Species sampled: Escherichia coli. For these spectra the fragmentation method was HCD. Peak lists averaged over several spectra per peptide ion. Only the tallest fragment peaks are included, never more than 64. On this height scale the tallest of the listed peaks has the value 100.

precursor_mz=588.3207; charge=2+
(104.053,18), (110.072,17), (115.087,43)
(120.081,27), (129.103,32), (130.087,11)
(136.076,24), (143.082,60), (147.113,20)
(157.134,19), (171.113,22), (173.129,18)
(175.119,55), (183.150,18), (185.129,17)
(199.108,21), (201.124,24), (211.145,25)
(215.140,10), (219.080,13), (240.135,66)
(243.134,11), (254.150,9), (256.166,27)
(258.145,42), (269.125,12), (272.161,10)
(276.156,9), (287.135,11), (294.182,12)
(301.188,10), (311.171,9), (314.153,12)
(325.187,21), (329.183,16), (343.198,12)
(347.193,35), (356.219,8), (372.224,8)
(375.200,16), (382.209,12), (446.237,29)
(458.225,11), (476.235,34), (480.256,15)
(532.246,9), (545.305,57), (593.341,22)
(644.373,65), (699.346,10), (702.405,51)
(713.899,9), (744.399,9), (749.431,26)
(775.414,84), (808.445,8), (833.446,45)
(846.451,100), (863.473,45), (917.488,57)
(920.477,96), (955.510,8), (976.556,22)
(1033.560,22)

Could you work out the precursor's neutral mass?
1174.627 Da, where the mass equals 2 times (m/z − 1.00728).

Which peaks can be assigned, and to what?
{"y(1) +K": 147.113, "y(2) +E": 276.156, "y(3) +A": 347.193, "y(4) +E": 476.235, "y(6) +II": 702.405, "y(7) +M": 833.446, "y(8) +S": 920.477, "y(9) +L": 1033.560, "b(2) +AA": 143.082, "b(3) +L": 256.166, "b(4) +S": 343.198, "y(1)-H2O": 129.103, "y(1)-NH3": 130.087, "y(2)-H2O": 258.145, "y(3)-H2O": 329.183, "y(4)-H2O": 458.225, "b(4)-H2O": 325.187, "a(2)": 115.087, "internal ALS-H2O": 254.150, "internal ALS": 272.161, "internal IIE": 356.219, "imm M": 104.053}

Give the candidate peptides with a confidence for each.
1) AALSMIIEAEK | 0.99

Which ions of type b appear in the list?
b2, b3 and b4.

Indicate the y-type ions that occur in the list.
y1, y2, y3, y4, y6, y7, y8 and y9.

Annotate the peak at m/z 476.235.
The peak at m/z 476.235 is assigned to y(4), which represents the last 4 residues (EAEK), charge 1+.